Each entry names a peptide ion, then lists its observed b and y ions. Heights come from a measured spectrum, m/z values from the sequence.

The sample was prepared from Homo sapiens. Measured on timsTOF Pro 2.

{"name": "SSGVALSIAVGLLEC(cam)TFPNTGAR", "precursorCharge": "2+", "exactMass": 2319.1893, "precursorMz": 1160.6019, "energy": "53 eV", "peaks": [[303.178, 23, "y3"], [331.161, 29, "b4"], [402.198, 33, "b5"], [404.225, 18, "y4"], [515.282, 29, "b6"], [518.268, 8, "y5"], [602.314, 30, "b7"], [615.321, 100, "y6"], [715.398, 16, "b8"], [762.389, 34, "y7"], [786.436, 26, "b9"], [863.437, 18, "y8"], [885.504, 5, "b10"], [942.525, 10, "b11"], [1023.468, 8, "y9"], [1055.609, 19, "b12"], [1152.510, 36, "y10"], [1168.694, 9, "b13"], [1265.594, 16, "y11"], [1297.736, 4, "b14"], [1378.678, 18, "y12"], [1435.700, 40, "y13"], [1457.767, 9, "b15"], [1534.768, 17, "y14"], [1558.815, 21, "b16"], [1605.805, 36, "y15"]]}

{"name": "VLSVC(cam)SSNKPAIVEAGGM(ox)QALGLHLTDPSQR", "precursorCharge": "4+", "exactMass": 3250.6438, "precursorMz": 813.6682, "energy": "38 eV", "peaks": [[244.135, 33, "y4²⁺"], [300.192, 86, "b3"], [399.260, 41, "b4"], [487.262, 100, "y4"], [488.250, 28, "b9²⁺"], [559.291, 36, "b5"], [562.296, 33, "y10²⁺"], [572.295, 31, "b11²⁺"], [602.289, 40, "y5"], [618.838, 35, "y11²⁺"], [628.837, 14, "b12²⁺"], [646.323, 8, "b6"], [654.357, 47, "y12²⁺"], [678.371, 17, "b13²⁺"], [703.337, 14, "y6"], [718.386, 8, "y13²⁺"], [733.355, 7, "b7"], [816.421, 37, "y7"], [848.925, 33, "y16²⁺"], [884.444, 13, "y17²⁺"], [948.965, 18, "y18²⁺"], [953.480, 30, "y8"], [975.493, 7, "b9"], [998.499, 7, "y19²⁺"], [1008.498, 72, "b20²⁺"], [1055.042, 46, "y20²⁺"], [1066.564, 8, "y9"], [1090.560, 7, "y21²⁺"], [1123.585, 51, "y10"], [1139.086, 37, "y22²⁺"], [1143.583, 47, "b11"], [1218.622, 39, "b24²⁺"], [1236.670, 37, "y11"], [1256.667, 7, "b12"], [1307.707, 44, "y12"], [1325.688, 30, "b26²⁺"], [1355.735, 7, "b13"], [1484.778, 7, "b14"]]}

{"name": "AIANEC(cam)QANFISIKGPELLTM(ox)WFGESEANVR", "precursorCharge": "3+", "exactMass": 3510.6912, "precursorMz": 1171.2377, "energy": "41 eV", "peaks": [[274.187, 65, "y2"], [388.230, 47, "y3"], [499.251, 25, "b5"], [588.310, 11, "y5"], [675.342, 81, "y6"], [787.340, 36, "b7"], [804.385, 31, "y7"], [809.406, 45, "b15²⁺"], [834.906, 57, "y14²⁺"], [858.377, 27, "b8"], [861.406, 79, "y8"], [972.420, 11, "b9"], [1040.512, 27, "y18²⁺"], [1086.062, 51, "b20²⁺"], [1119.489, 27, "b10"], [1140.570, 40, "y20²⁺"], [1197.112, 38, "y21²⁺"], [1232.573, 11, "b11"], [1270.646, 17, "y22²⁺"], [1326.153, 12, "b23²⁺"], [1327.668, 11, "y23²⁺"], [1419.186, 73, "b25²⁺"], [1427.216, 46, "y25²⁺"], [1432.689, 49, "b13"], [1442.637, 33, "y12"], [1507.231, 100, "y26²⁺"], [1527.223, 44, "b27²⁺"], [1571.752, 35, "y27²⁺"], [1619.763, 31, "b29²⁺"], [1664.292, 35, "y29²⁺"]]}

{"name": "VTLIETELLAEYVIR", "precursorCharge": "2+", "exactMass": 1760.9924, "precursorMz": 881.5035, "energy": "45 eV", "peaks": [[556.334, 29, "b5"], [750.414, 100, "y6"], [863.499, 66, "y7"], [1105.625, 26, "y9"], [1206.673, 26, "y10"], [1335.715, 66, "y11"], [1448.800, 29, "y12"]]}

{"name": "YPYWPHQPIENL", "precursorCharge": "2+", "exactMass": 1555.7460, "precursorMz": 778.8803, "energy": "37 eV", "peaks": [[261.123, 40, "b2"], [375.187, 10, "y3"], [424.187, 9, "b3"], [585.324, 100, "y5"], [610.266, 66, "b4"], [713.383, 34, "y6"], [844.378, 16, "b6"], [850.442, 44, "y7"], [947.495, 37, "y8"], [972.436, 19, "b7"], [1133.574, 23, "y9"], [1393.690, 19, "y11"]]}

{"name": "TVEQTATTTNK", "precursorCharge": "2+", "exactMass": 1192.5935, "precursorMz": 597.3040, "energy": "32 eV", "peaks": [[261.156, 21, "y2"], [362.203, 29, "y3"], [463.251, 15, "y4"], [559.272, 6, "b5"], [564.299, 17, "y5"], [630.309, 26, "b6"], [635.336, 100, "y6"], [736.384, 18, "y7"], [864.442, 61, "y8"], [993.485, 33, "y9"]]}

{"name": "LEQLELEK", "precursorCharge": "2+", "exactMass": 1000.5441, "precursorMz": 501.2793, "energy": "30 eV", "peaks": [[243.134, 12, "b2"], [276.155, 12, "y2"], [371.193, 31, "b3"], [389.239, 100, "y3"], [759.425, 26, "y6"], [888.467, 26, "y7"]]}

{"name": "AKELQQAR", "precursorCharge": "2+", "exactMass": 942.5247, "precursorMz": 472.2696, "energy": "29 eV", "peaks": [[329.182, 81, "b3"], [374.215, 50, "y3"], [502.273, 100, "y4"], [615.357, 58, "y5"], [744.400, 56, "y6"]]}

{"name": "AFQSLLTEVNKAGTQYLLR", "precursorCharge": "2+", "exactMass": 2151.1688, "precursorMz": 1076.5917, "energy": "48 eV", "peaks": [[434.203, 27, "b4"], [547.287, 70, "b5"], [564.350, 33, "y4"], [660.372, 14, "b6"], [761.419, 100, "b7"], [1262.722, 32, "y11"], [1492.812, 81, "y13"]]}

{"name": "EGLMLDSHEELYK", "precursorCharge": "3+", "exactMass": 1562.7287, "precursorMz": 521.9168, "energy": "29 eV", "peaks": [[187.071, 49, "b2"], [310.176, 34, "y2"], [409.706, 100, "y6²⁺"], [453.222, 52, "y7²⁺"], [510.735, 28, "y8²⁺"], [552.303, 13, "y4"], [567.277, 35, "y9²⁺"], [632.798, 59, "y10²⁺"], [681.345, 40, "y5"], [818.404, 7, "y6"], [905.436, 25, "y7"], [1020.463, 26, "y8"], [1133.547, 33, "y9"]]}

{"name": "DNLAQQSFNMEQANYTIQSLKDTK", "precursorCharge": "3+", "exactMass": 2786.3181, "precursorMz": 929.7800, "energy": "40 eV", "peaks": [[230.077, 42, "b2"], [343.161, 100, "b3"], [363.187, 17, "y3"], [410.232, 38, "y7²⁺"], [414.198, 41, "b4"], [466.774, 29, "y8²⁺"], [491.282, 16, "y4"], [517.298, 6, "y9²⁺"], [542.257, 33, "b5"], [598.830, 32, "y10²⁺"], [604.366, 42, "y5"], [655.851, 25, "y11²⁺"], [670.315, 19, "b6"], [691.398, 21, "y6"], [755.399, 14, "y13²⁺"], [757.348, 7, "b7"], [819.457, 35, "y7"], [819.920, 31, "y14²⁺"], [885.441, 14, "y15²⁺"], [904.416, 15, "b8"], [932.541, 7, "y8"], [942.462, 41, "y16²⁺"], [1015.996, 6, "y17²⁺"], [1018.459, 16, "b9"], [1033.589, 36, "y9"], [1059.512, 36, "y18²⁺"], [1123.542, 16, "y19²⁺"], [1149.499, 14, "b10"], [1187.571, 49, "y20²⁺"], [1196.652, 23, "y10"], [1213.076, 6, "b21²⁺"], [1223.089, 63, "y21²⁺"], [1279.631, 57, "y22²⁺"], [1310.695, 21, "y11"], [1381.732, 14, "y12"], [1509.791, 30, "y13"], [1591.681, 20, "b14"], [1638.833, 37, "y14"]]}

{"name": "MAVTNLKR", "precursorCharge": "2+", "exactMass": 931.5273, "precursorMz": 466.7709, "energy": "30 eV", "peaks": [[403.201, 21, "b4"], [530.341, 36, "y4"], [631.389, 100, "y5"], [730.457, 32, "y6"], [801.494, 13, "y7"]]}

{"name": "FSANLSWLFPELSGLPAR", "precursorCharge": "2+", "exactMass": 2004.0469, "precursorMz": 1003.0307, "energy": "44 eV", "peaks": [[306.145, 100, "b3"], [343.209, 32, "y3"], [420.188, 52, "b4"], [533.272, 23, "b5"], [600.346, 37, "y6"], [620.304, 34, "b6"], [713.430, 46, "y7"], [806.383, 37, "b7"], [919.467, 30, "b8"], [939.526, 19, "y9"], [1066.536, 8, "b9"], [1086.594, 43, "y10"], [1199.678, 59, "y11"], [1385.758, 16, "y12"], [1472.790, 15, "y13"], [1699.917, 17, "y15"]]}